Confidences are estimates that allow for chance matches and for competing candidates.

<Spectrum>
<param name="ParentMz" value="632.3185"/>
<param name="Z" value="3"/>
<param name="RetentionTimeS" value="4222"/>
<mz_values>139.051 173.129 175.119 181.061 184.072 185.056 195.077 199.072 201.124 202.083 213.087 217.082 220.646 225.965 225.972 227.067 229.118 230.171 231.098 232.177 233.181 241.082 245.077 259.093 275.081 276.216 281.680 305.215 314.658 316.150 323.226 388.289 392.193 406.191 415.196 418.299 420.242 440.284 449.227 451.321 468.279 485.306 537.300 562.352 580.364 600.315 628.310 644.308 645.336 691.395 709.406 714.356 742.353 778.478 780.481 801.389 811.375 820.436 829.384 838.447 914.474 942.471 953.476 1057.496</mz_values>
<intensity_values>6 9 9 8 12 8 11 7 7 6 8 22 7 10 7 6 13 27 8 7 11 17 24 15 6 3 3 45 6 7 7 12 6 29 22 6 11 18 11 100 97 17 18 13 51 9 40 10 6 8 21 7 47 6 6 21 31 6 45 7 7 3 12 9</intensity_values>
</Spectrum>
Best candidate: (+304.21)-YC(+57.02)NSLDEEEK(+304.21) (confident)
Elemental formula: C68[13C]14H129N15[15N]4O29S
Calculated mass: 1893.9275 Da
Error: +3.2 ppm
Share of listed intensity explained: 71%
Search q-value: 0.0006
Taxon: Rattus norvegicus
Precursor neutral mass: 1893.934 Da
Order not shown by the fragments: none
Assigned peaks:
mz,ion
173.129,int SL-CO
184.072,int NS-H2O
201.124,int SL
202.083,int NS
217.082,int DE-CO
227.067,int DE-H2O
229.118,int LD
231.098,int EE-CO
241.082,int EE-H2O
245.077,int DE
259.093,int EE
275.081,int C(+57.02)N
281.680,y2-H2O^2
305.215,tag ion
316.150,int SLD
440.284,a1
451.321,y1
468.279,b1
562.352,y2-H2O
580.364,y2
600.315,a2
628.310,b2
691.395,y3-H2O
709.406,y3
714.356,a3
742.353,b3
801.389,a4
811.375,b4-H2O
820.436,y4-H2O
829.384,b4
838.447,y4
914.474,a5
942.471,b5
953.476,y5
1057.496,b6

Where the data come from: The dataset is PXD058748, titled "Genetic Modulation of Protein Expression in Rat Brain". Sampled organism(s): Rattus norvegicus. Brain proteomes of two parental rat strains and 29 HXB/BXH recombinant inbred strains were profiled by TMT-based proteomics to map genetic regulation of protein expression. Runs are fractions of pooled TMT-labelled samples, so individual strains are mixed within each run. Conditions of this sample: material: whole brain. For digestion, trypsin was used. Fragmentation was carried out by HCD, with Orbitrap Fusion as the instrument.